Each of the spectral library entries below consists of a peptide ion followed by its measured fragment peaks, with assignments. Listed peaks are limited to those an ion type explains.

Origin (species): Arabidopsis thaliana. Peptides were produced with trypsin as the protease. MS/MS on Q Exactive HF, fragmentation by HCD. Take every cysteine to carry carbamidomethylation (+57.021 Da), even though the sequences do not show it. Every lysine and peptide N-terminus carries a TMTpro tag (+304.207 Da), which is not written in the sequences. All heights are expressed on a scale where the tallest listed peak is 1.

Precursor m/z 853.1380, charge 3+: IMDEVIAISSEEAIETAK
451.32(1.00) y1
892.48(0.70) b5
793.41(0.37) b4
522.36(0.34) y2
752.45(0.30) y4
623.40(0.28) y3
1005.56(0.27) b6
305.21(0.13) intact tag
865.53(0.12) y5
664.36(0.10) b3
418.30(0.09) b1
185.13(0.07) IA internal
734.44(0.07) y4-H2O
505.33(0.07) y2-NH3
259.09(0.07) EE internal
102.06(0.07) immonium E
157.13(0.06) IA-CO internal
243.13(0.06) IE internal
217.08(0.06) SE internal
936.57(0.05) y6
346.12(0.05) SEE internal
201.12(0.05) IS internal
201.09(0.04) EA internal
272.16(0.04) AIS internal
433.15(0.04) SSEE internal
330.13(0.04) EEA internal
Estimated probability: 0.99

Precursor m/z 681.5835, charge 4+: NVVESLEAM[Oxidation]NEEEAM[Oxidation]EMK
451.32(1.00) y1
518.33(0.82) b2
102.06(0.42) immonium E
617.39(0.42) b3
582.36(0.39) y2
419.26(0.31) b1
833.47(0.29) b5
746.44(0.29) b4
711.40(0.25) y3
815.46(0.25) b5-H2O
305.21(0.19) intact tag
858.43(0.12) y4
Estimated probability: 0.99

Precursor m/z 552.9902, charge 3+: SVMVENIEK
622.36(1.00) b3
451.32(0.83) y1
580.36(0.65) y2
491.32(0.54) b2
721.42(0.36) b4
392.25(0.25) b1
850.47(0.23) b5
102.06(0.22) immonium E
305.21(0.18) intact tag
104.05(0.15) immonium M
964.51(0.14) b6
562.35(0.14) y2-H2O
226.08(0.11) EN-H2O internal
594.36(0.09) a3
463.32(0.09) a2
473.30(0.07) b2-H2O
229.12(0.07) VE internal
244.09(0.07) EN internal
201.12(0.05) VE-CO internal
807.49(0.04) y4
936.52(0.03) a6
919.50(0.03) y5-NH3
822.47(0.03) a5
790.46(0.02) y4-NH3
364.25(0.02) a1
343.16(0.02) VEN internal
325.15(0.02) VEN-H2O internal
Estimated probability: 0.99

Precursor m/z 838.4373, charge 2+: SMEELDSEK
667.39(1.00) y3
1009.48(0.64) b6
451.32(0.63) y1
781.37(0.52) b4
392.25(0.46) b1
305.21(0.41) intact tag
652.33(0.32) b3
894.46(0.32) b5
782.43(0.23) y4
1225.57(0.21) b8
580.36(0.19) y2
523.29(0.17) b2
895.51(0.17) y5
495.29(0.15) a2
1024.56(0.13) y6
1096.53(0.10) b7
Estimated probability: 0.99